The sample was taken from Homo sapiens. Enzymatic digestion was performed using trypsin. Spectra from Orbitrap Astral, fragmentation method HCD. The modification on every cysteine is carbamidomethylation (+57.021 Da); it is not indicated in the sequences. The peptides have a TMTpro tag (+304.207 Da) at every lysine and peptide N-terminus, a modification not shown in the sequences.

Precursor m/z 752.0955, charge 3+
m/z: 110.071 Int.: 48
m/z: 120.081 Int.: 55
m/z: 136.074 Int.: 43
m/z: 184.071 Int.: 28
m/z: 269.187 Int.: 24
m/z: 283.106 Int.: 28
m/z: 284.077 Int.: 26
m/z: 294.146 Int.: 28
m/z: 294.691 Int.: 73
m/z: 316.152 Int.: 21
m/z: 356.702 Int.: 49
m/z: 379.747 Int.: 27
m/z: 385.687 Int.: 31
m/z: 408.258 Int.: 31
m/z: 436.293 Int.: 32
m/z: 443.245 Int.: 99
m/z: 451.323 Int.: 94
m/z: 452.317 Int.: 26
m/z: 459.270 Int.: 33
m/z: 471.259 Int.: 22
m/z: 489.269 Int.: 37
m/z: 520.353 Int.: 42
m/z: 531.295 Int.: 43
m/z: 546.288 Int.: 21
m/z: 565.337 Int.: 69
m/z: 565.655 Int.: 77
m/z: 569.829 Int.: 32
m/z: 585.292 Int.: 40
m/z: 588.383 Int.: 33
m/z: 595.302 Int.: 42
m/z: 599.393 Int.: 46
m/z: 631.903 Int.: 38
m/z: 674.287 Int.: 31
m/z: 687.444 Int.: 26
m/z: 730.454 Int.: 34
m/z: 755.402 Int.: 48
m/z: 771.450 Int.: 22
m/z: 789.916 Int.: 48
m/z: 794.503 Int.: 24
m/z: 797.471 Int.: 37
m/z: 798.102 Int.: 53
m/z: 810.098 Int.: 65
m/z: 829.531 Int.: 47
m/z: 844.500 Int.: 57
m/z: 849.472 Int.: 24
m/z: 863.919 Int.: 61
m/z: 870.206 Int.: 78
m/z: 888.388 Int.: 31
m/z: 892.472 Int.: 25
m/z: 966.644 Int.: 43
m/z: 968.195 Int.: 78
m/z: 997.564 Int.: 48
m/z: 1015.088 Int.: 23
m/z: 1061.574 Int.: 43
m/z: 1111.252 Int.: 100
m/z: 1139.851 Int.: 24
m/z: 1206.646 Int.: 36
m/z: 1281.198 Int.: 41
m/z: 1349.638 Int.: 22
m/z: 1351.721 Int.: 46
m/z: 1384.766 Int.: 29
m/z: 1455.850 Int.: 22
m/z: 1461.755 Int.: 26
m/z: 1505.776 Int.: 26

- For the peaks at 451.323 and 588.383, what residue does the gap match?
  Observed difference: 137.060. Matching residue: histidine (H). Residue mass: 137.059.

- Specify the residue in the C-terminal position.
  Lysine, written K.

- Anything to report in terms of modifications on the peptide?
  Yes; oxidation on M1.

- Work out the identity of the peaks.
  y1 +K at 451.323 | y2 +H at 588.383 | y2 2+ at 294.691 | y3 +V at 687.444 | y4 2+ +A at 379.747 | y5 2+ +L at 436.293 | y10 at 1455.850 | b2 +M(ox)L at 565.337 | immonium H at 110.071 | immonium F at 120.081

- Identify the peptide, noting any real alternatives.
  M(ox)LFSNIEDILAVHK
Certainty: 0.99
Other contenders: -

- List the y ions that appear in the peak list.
  y1, y2, y3, y4, y5 and y10.

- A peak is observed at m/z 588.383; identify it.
  mz=588.383; ion=y2; description=the last 2 residues (HK), charge 1+

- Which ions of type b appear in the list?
  b2.

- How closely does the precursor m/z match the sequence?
  The m/z calculates to 752.0969, so the error is -1.8 ppm.